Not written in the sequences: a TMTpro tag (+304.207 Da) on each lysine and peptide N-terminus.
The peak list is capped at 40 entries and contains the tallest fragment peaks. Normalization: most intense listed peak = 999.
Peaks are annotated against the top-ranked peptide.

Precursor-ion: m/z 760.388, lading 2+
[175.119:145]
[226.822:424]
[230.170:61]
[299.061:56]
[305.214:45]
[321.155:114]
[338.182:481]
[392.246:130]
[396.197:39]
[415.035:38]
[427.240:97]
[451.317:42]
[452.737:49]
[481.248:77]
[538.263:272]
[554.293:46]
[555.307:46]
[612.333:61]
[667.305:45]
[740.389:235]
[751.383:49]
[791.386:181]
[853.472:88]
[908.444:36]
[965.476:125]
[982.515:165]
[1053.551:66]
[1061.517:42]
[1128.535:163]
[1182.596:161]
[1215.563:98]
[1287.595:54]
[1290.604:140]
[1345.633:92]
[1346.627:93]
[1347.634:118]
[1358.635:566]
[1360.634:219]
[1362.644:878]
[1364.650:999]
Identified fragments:
y2	338.182
y4	538.263
b4	740.389
b6	982.515
y9	1128.535
b8	1182.596
y1	175.119
b1	392.246
y8	965.476
y2-NH3	321.155
b5	853.472
b7	1053.551
b3	612.333
parent-H2O++	751.383
b2	555.307
intact tag	305.214
y5	667.305
y7	908.444
Possible identities: {"SYGQLEAEYR": "99%"}
PTMs: only the fixed ones
Molecular formula: C61[13C]7H103N15[15N]2O22
Intensity explained: 35%
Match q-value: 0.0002
Observed mass: 1518.761 Da
Residues the ladder does not order: none

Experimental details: Proteins were proteolysed with trypsin. The instrument was Orbitrap Fusion Lumos.